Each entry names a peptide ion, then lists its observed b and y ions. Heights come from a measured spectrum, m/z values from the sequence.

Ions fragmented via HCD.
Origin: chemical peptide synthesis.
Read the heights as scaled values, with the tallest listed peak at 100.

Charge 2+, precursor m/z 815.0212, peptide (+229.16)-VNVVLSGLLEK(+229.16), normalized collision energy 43
329.239 54 b1
376.276 68 y1
438.274 1 y6++
443.282 100 b2
505.318 26 y2
542.350 76 b3
618.402 20 y3
641.418 55 b4
731.486 6 y4
754.502 22 b5
788.508 15 y5
841.534 10 b6
875.540 22 y6
898.556 12 b7
988.624 14 y7
1011.640 8 b8
1087.692 8 y8
1124.724 2 b9
1186.761 2 y9
1253.767 2 b10
1300.804 3 y10

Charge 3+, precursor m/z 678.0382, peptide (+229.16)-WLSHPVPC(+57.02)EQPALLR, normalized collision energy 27
175.119 3 y1
377.216 41 b4++
425.742 18 b5++
475.276 100 b6++
529.334 2 b2
542.284 79 y9++
569.377 6 y5
603.818 1 b8++
616.366 8 b3
640.345 7 y11++
668.339 2 b9++
697.436 3 y6
732.369 2 b10++
753.424 30 b4
826.478 4 y7
949.546 13 b6
986.509 2 y8
1083.562 55 y9
1279.683 1 y11

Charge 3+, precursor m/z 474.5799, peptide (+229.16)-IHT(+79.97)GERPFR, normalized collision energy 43
175.119 90 y1
210.124 8 y3++
240.660 19 b2++
288.174 15 y4++
322.187 13 y2
343.254 95 b1
352.696 3 y5++
381.206 18 y6++
419.240 100 y3
424.199 5 b5++
480.313 22 b2
761.405 7 y6

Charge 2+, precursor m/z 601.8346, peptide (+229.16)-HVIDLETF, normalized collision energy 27
166.086 14 y1
267.134 34 y2
396.177 1 y3
404.250 68 b5++
466.298 34 b2
468.771 100 b6++
519.295 62 b7++
579.382 38 b3
624.288 2 y5
807.493 27 b5
936.535 37 b6
1037.583 7 b7

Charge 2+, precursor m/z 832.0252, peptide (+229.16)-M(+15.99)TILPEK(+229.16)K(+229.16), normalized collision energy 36
376.276 13 y1
377.206 11 b1
478.253 9 b2
480.318 15 y4++
536.860 6 y5++
591.337 13 b3
593.402 7 y6++
643.926 7 y7++
704.421 16 b4
733.534 18 y2
862.576 4 y3
930.517 2 b6
959.629 100 y4
1072.713 30 y5
1185.797 22 y6
1286.845 18 y7

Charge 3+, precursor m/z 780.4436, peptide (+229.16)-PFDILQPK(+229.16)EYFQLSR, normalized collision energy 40
175.119 25 y1
262.151 6 y2
327.223 1 b1
375.235 4 y3
474.291 9 b2
503.294 5 y4
589.318 100 b3
650.362 9 y5
698.893 27 y9++
702.402 42 b4
762.922 5 y10++
763.953 10 b9++
813.425 18 y6
815.486 29 b5
819.464 6 y11++
876.006 11 y12++
919.019 5 b11++
933.520 3 y13++
942.468 9 y7
943.545 23 b6
983.048 6 b12++
1007.054 2 y14++
1039.590 1 b13++
1040.598 2 b7
1083.106 7 b14++
1299.726 3 y8
1396.779 32 y9
1524.837 6 y10
1637.921 5 y11

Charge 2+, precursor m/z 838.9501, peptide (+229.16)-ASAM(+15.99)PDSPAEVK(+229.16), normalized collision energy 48
301.207 65 b1
376.276 69 y1
388.239 100 b2
459.276 87 b3
475.344 35 y2
604.387 13 y3
606.312 5 b4
675.424 6 y4
772.477 18 y5
859.509 11 y6
974.536 1 y7
1071.588 2 y8

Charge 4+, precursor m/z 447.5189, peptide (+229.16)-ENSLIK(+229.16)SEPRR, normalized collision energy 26
175.119 12 y1
214.640 100 y3++
322.677 2 y5++
359.213 1 b1
372.235 1 y7+++
428.273 11 y3
438.940 2 y9+++
473.256 4 b2
476.954 3 y10+++
501.306 9 y6++
538.319 7 b10+++
557.315 1 y4
557.848 9 y7++
560.288 17 b3
572.361 7 b6++
615.877 7 b7++
644.347 3 y5
673.372 11 b4
680.398 90 b8++

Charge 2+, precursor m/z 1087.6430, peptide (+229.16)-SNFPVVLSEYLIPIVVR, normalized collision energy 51
175.119 42 y1
274.187 7 y2
317.202 93 b1
373.256 6 y3
431.245 100 b2
486.340 2 y4
578.314 86 b3
583.393 12 y5
675.366 16 b4
696.477 2 y6
774.435 43 b5
809.561 1 y7
873.503 16 b6
972.624 2 y8
986.587 3 b7
1073.619 1 b8

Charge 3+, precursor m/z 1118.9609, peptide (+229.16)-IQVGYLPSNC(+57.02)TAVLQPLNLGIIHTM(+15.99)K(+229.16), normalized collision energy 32
343.254 5 b1
376.276 5 y1
381.212 4 y4++
437.755 2 y5++
471.313 6 b2
494.297 1 y6++
522.807 5 y7++
523.311 5 y2
570.381 9 b3
579.349 2 y8++
624.359 8 y3
627.403 5 b4
636.371 5 y9++
741.439 25 y11++
761.418 13 y4
790.466 23 b5
805.469 2 y12++
862.010 4 y13++
874.502 10 y5
903.550 100 b6
911.545 1 y14++
987.586 3 y6
1000.603 1 b7
1044.607 12 y7
1087.635 8 b8
1157.691 3 y8
1201.678 6 b9
1226.666 2 y20++
1271.734 3 y9
1361.708 2 b10
1462.756 2 b11
1481.871 18 y11
1533.793 4 b12
1609.930 3 y12
1632.862 3 b13
1723.014 2 y13
1745.946 1 b14
1874.004 2 b15

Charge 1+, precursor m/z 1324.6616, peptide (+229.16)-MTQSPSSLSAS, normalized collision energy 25
361.211 14 b1
462.258 12 b2
590.317 44 b3
648.320 21 y7
677.349 100 b4
735.352 7 y8
861.434 16 b6
863.411 4 y9
948.466 30 b7
964.458 8 y10
1061.550 66 b8
1148.582 36 b9
1219.619 60 b10

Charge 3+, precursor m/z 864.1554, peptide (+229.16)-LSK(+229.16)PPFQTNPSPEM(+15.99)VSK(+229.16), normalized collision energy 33
343.254 11 b1
355.209 2 y4++
376.276 14 y1
394.276 15 b3++
430.286 5 b2
442.802 4 b4++
463.308 32 y2
468.257 25 y6++
511.773 4 y7++
560.299 14 y8++
562.376 16 y3
564.863 19 b6++
617.321 1 y9++
628.892 38 b7++
667.845 2 y10++
679.416 27 b8++
709.412 7 y4
736.437 100 b9++
784.964 9 b10++
787.544 30 b3
828.480 39 b11++
838.454 3 y5
884.597 2 b4
902.461 5 y14++
935.507 23 y6
941.527 5 b13++
1015.045 1 b14++
1022.539 5 y7
1119.592 14 y8
1124.606 1 y16++
1128.718 4 b6
1233.635 2 y9
1256.777 5 b7
1334.682 2 y10
1357.824 3 b8
1471.867 11 b9
1655.952 3 b11

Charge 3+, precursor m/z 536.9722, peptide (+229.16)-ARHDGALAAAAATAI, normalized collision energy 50
132.102 12 y1
203.139 6 y2
297.687 2 b3++
355.201 20 b4++
383.712 7 b5++
419.230 28 b6++
457.308 2 b2
475.772 64 b7++
511.291 100 b8++
546.809 64 b9++
582.328 18 b10++
617.846 2 b11++
709.394 3 b4
837.453 4 b6
950.537 2 b7
1021.574 2 b8
1092.611 1 b9